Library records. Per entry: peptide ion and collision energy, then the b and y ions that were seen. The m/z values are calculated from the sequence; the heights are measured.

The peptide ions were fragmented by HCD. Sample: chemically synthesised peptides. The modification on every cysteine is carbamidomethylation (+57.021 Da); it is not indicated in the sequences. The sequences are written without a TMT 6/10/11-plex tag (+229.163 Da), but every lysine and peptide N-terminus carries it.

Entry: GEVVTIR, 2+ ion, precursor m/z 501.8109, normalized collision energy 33
175.1190 100 y1
288.2030 9 y2
416.2343 24 b2
488.3191 5 y4
515.3027 41 b3
587.3875 17 y5
614.3711 57 b4
715.4188 81 b5
716.4301 22 y6
828.5028 24 b6

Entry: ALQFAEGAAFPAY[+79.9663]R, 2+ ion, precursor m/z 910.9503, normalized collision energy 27
175.1190 45 y1
301.2073 47 b1
414.2914 51 b2
542.3500 44 b3
586.2385 100 y4
689.4184 35 b4
733.3069 54 y5
760.4555 27 b5
804.3440 30 y6
889.4981 68 b6
932.4026 60 y8
1017.5566 25 b8
1088.5938 48 b9
1132.4823 31 y10
1235.6622 78 b10
1279.5507 25 y11
1520.6934 23 y13

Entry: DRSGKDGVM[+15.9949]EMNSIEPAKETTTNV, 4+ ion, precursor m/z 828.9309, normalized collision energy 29
232.1292 9 y2
333.1768 3 y3
345.1971 4 b1
373.2170 10 b6+++
425.2470 1 b8+++
434.2245 1 y4
517.2730 4 b10+++
559.3220 31 b6++
560.9532 4 b11+++
595.3349 18 y9++
598.9675 16 b12+++
627.9781 43 b13+++
665.6729 27 b14+++
708.6870 100 b15+++
710.8846 3 b9++
764.7170 6 b17+++
775.4059 6 b10++
883.8030 12 b18+++
897.9476 6 b12++
926.8171 9 b19+++
941.4636 15 b13++
960.4997 7 b20+++
994.1823 7 b21+++
998.0056 9 b14++
1021.5727 6 y7
1027.8649 6 b22+++
1062.5270 22 b15++
1065.8792 6 b23+++
1092.6099 3 y8
1189.6626 34 y9
1318.7052 6 y10

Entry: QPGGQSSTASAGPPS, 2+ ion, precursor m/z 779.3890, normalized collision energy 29
203.1026 14 y2
300.1554 100 y3
357.1768 28 y4
358.2288 10 b1
428.2140 4 y5
515.2460 4 y6
569.3245 1 b4
586.2831 1 y7
697.3831 5 b5
784.4151 4 b6
871.4471 4 b7
972.4948 5 b8
1043.5319 14 b9
1130.5640 16 b10
1201.6011 36 b11
1258.6226 74 b12